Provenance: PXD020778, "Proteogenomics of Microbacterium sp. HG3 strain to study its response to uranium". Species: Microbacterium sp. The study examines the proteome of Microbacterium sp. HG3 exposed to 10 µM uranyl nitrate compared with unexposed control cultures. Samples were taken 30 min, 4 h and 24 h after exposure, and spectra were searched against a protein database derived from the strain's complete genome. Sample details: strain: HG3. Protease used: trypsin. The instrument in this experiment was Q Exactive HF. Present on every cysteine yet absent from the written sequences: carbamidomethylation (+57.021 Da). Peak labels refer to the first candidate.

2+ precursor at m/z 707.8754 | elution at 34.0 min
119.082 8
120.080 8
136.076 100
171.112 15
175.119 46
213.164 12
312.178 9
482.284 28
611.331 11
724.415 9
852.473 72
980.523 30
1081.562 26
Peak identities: {"136.076": "imm(Y)", "171.112": "b2", "175.119": "y1", "312.178": "y2", "482.284": "y4", "611.331": "y5", "724.415": "y6", "852.473": "y8", "980.523": "y9", "1081.562": "y10"}
Putative IDs:
  VAYTQGALEGLHR [secure, 99%]
Share of listed intensity explained: 93%
Precursor neutral mass: 1413.736 Da
Residues whose order the peaks leave open: V1-A2, G6-A7, G10-L11